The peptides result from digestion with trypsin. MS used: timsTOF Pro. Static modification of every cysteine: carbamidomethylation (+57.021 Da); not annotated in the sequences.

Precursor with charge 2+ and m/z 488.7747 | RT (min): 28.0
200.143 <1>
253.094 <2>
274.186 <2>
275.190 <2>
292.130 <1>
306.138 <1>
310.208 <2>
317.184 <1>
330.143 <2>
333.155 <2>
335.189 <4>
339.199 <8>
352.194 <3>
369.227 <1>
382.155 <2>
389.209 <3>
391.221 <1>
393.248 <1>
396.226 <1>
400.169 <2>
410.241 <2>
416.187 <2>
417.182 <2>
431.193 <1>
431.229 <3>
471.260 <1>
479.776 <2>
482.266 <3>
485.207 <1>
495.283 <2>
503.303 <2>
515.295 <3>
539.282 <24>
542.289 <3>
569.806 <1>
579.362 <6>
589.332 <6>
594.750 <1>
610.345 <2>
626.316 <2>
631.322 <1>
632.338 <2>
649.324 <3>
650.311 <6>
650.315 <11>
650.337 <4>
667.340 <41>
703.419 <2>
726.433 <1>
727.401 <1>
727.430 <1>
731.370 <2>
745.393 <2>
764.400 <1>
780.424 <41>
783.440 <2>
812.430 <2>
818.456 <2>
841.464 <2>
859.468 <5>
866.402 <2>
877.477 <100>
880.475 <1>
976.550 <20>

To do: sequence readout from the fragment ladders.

Converting the precursor at m/z 488.7747 (2+) to neutral mass gives 975.535 Da.

y series, reading in from the C-terminus, initial value water plus a proton (19.018):
y(n) 335.189: +316.171 = a gap, not read here
y(n) 482.266: +147.077 = F
y(n) 539.282: +57.016 = G
y(n) 667.340: +128.058 = Q
y(n) 780.424: +113.084 = L/I
y(n) 877.477: +97.053 = P
Mass difference, last y ion to MH+: 99.07 = V

b series from the N-terminal end, starting value H+ (1.007):
b(n) 310.208: +309.201 = a gap, not read here
b(n) 495.283: +185.075 = a gap that could be A + N, or G + Q

These steps get as far as VPLQGF<316.171>, leaving the gaps open. Read L as L or I.

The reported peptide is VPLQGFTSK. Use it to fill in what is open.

316.171 Da is TSK, whose residues add up to 316.175.
Whole peptide: calculated 975.539 Da, measured 975.535.

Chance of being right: 99%
Annotation: 310.21 [b3+] | 317.18 [y3-H2O+] | 333.16 [int QGF] | 335.19 [y3+] | 339.20 [int PLQ] | 396.23 [int PLQG] | 479.78 [precursor-H2O++] | 482.27 [y4+] | 495.28 [b5+] | 539.28 [y5+] | 649.32 [y6-H2O+] | 650.32 [y6-NH3+] | 667.34 [y6+] | 780.42 [y7+] | 812.43 [b8-H2O+] | 859.47 [y8-H2O+] | 877.48 [y8+] | 976.55 [precursor+]